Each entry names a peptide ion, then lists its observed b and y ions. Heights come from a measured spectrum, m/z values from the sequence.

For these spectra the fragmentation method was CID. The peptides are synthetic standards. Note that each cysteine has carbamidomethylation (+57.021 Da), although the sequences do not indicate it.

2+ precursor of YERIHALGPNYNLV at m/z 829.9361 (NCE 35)
449.2143;50 b3
562.2984;50 b4
576.3015;30 b10 2+
657.8331;70 b11 2+
683.8831;40 y12 2+
699.3573;190 b5
714.8546;440 b12 2+
719.3723;80 y6
748.4044;30 y13 2+
770.3944;190 b6
771.3966;1000 b13 2+
776.3937;230 y7
883.4785;450 b7
889.4778;130 y8
940.4999;130 b8
960.5149;80 y9
1097.5739;60 y10
1151.5956;40 b10
1210.6578;20 y11
1314.6589;30 b11

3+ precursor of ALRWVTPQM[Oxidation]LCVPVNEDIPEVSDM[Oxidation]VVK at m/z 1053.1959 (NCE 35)
341.2296;30 b3
345.2496;10 y3
412.7425;10 b7 2+
476.7718;10 b8 2+
492.2850;40 y4
510.2575;40 y9 2+
527.3089;30 b4
550.2895;40 b9 2+
566.7996;30 y10 2+
607.3120;50 y5
626.3773;190 b5
686.8469;80 b11 2+
694.3440;130 y6
727.4250;400 b6
736.3810;240 b12 2+
745.8558;60 y13 2+
784.9074;20 b13 2+
793.4124;70 y7
795.3900;30 y14 2+
824.4777;10 b7
834.4417;110 b14 2+
843.9164;560 y15 2+
891.4631;60 b15 2+
893.4506;60 y16 2+
922.4550;60 y8
952.5363;50 b8
955.9844;60 b16 2+
973.4659;30 y17 2+
1013.4979;130 b17 2+
1019.5078;1000 y9
1030.0079;60 y18 2+
1070.0399;180 b18 2+
1099.5717;40 b9
1103.5256;30 y19 2+
1132.5918;110 y10
1167.5549;20 y20 2+
1183.0876;30 b20 2+
1212.6558;40 b10
1216.0813;90 y21 2+
1232.6218;90 b21 2+
1247.6188;90 y11
1266.6051;170 y22 2+
1276.1378;20 b22 2+
1316.1394;20 y23 2+
1333.6512;10 b23 2+
1372.6864;110 b11
1376.6614;70 y12
1407.1689;10 b24 2+
1409.1790;30 y24 2+
1456.7032;20 b25 2+
1471.7549;280 b12
1490.7043;80 y13
1589.7727;10 y14
1667.8760;20 b14
1686.8254;230 y15

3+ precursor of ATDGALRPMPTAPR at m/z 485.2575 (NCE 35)
173.0921;60 b2
271.1583;60 y5 2+
288.1190;10 b3
343.2088;60 y3
385.2049;70 y7 2+
416.1776;40 b5
444.2565;20 y4
457.2317;100 b9 2+
463.2555;60 y8 2+
519.7975;160 y9 2+
529.2617;20 b6
541.3093;100 y5
555.3160;50 y10 2+
556.2819;10 b11 2+
583.8268;230 y11 2+
641.3403;1000 y12 2+
685.3628;50 b7
691.8641;30 y13 2+
769.4025;50 y7
913.4560;20 b9

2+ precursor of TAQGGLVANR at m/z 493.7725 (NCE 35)
173.0921;80 b2
175.1190;20 y1
289.1619;120 y2
301.1506;70 b3
358.1721;70 b4
360.1990;410 y3
407.7301;1000 y8 2+
415.1936;30 b5
443.2487;60 y9 2+
459.2674;330 y4
528.2776;110 b6
572.3515;90 y5
627.3461;160 b7
629.3729;190 y6
686.3944;570 y7
698.3832;70 b8
812.4261;20 b9
814.4530;180 y8

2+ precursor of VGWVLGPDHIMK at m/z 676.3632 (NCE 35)
278.1533;40 y2
343.1765;270 b3
391.2374;20 y3
399.2024;20 y7 2+
442.2449;170 b4
455.7444;20 y8 2+
505.2786;40 y9 2+
528.2963;110 y4
555.3289;240 b5
598.3182;200 y10 2+
603.3104;20 b11 2+
612.3504;140 b6
626.8290;110 y11 2+
643.3232;10 y5
740.3760;310 y6
797.3975;1000 y7
824.4301;20 b8
910.4815;570 y8
961.4890;30 b9
1009.5499;140 y9
1074.5731;90 b10
1205.6135;90 b11

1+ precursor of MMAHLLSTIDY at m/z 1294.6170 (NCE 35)
471.1843;56 b4
584.2683;322 b5
697.3524;667 b6
784.3844;244 b7
824.4400;22 y7
885.4321;311 b8
961.4989;111 y8
998.5162;633 b9
1032.5360;56 y9
1113.5431;1000 b10
1163.5765;22 y10

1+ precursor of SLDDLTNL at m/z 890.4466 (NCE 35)
316.1503;60 b3
347.1925;80 y3
431.1772;140 b4
460.2766;80 y4
544.2613;590 b5
575.3035;70 y5
645.3090;1000 b6
690.3304;170 y6
759.3519;800 b7
803.4146;10 y7

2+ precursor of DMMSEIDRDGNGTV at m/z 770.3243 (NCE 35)
219.1339;29 y2
247.0747;43 b2
276.1554;29 y3
378.1152;58 b3
390.1983;14 y4
447.2198;58 y5
465.1472;43 b4
538.2543;116 y10 2+
547.2181;29 b9 2+
562.2467;116 y6
581.7704;29 y11 2+
594.1898;130 b5
632.7502;101 b11 2+
647.2906;188 y12 2+
661.2610;188 b12 2+
707.2739;188 b6
711.7849;942 b13 2+
712.8109;1000 y13 2+
718.3478;159 y7
822.3008;87 b7
833.3748;333 y8
946.4589;203 y9
978.4019;319 b8
1075.5015;87 y10
1093.4288;174 b9
1150.4503;87 b10
1162.5334;145 y11
1264.4933;174 b11
1293.5740;43 y12
1321.5148;87 b12

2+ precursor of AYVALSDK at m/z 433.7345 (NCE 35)
235.1077;440 b2
262.1397;20 y2
316.6843;30 y6 2+
334.1761;230 b3
349.1718;80 y3
398.2160;20 y7 2+
405.2133;80 b4
462.2558;110 y4
518.2973;70 b5
533.2930;460 y5
605.3293;10 b6
632.3614;1000 y6
795.4247;20 y7

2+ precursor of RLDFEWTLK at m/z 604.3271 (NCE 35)
260.1969;240 y2
270.1924;80 b2
331.1689;20 b5 2+
361.2445;190 y3
385.2194;680 b3
424.2085;40 b6 2+
474.7323;100 b7 2+
526.2766;10 y8 2+
531.2744;130 b8 2+
532.2878;130 b4
547.3239;720 y4
661.3304;970 b5
676.3665;50 y5
823.4349;670 y6
847.4097;490 b6
938.4618;90 y7
948.4574;910 b7
1051.5459;80 y8
1061.5415;1000 b8

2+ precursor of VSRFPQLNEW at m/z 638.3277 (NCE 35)
205.0972;80 y1
334.1397;70 y2
343.2088;160 b3
414.7400;20 b7 2+
448.1827;150 y3
471.7614;40 b8 2+
490.2773;370 b4
536.2827;1000 b9 2+
545.2775;30 y8 2+
561.2667;150 y4
587.3300;70 b5
588.7935;50 y9 2+
689.3253;30 y5
715.3886;290 b6
786.3781;300 y6
828.4727;460 b7
933.4465;160 y7
942.5156;340 b8
1071.5582;350 b9
1089.5476;50 y8

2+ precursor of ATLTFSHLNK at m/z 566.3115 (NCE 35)
173.0921;61 b2
261.1557;245 y2
286.1761;41 b3
373.2032;41 y6 2+
374.2398;224 y3
387.2238;163 b4
423.7271;245 y7 2+
436.2372;20 b8 2+
480.2691;979 y8 2+
493.2587;61 b9 2+
511.2987;449 y4
530.7929;490 y9 2+
534.2922;143 b5
598.3307;633 y5
621.3243;61 b6
745.3992;816 y6
758.3832;204 b7
846.4468;1000 y7
871.4672;449 b8
959.5309;388 y8
985.5101;265 b9

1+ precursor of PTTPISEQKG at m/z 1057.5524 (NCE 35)
300.1554;20 b3
332.1928;10 y3
461.2354;30 y4
510.2922;130 b5
548.2675;200 y5
597.3243;40 b6
661.3515;20 y6
726.3668;210 b7
758.4043;1000 y7
854.4254;340 b8
859.4520;350 y8
960.4996;60 y9
982.5204;790 b9

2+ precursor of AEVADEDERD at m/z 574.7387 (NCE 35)
201.0870;330 b2
290.1459;70 y2
300.1554;340 b3
371.1925;240 b4
419.1885;150 y3
474.6989;520 y8 2+
486.2195;170 b5
508.2200;680 b9 2+
534.2155;260 y4
539.2202;30 y9 2+
615.2620;130 b6
663.2580;270 y5
730.2890;110 b7
778.2850;750 y6
849.3221;1000 y7
859.3316;70 b8
948.3905;650 y8
1015.4327;30 b9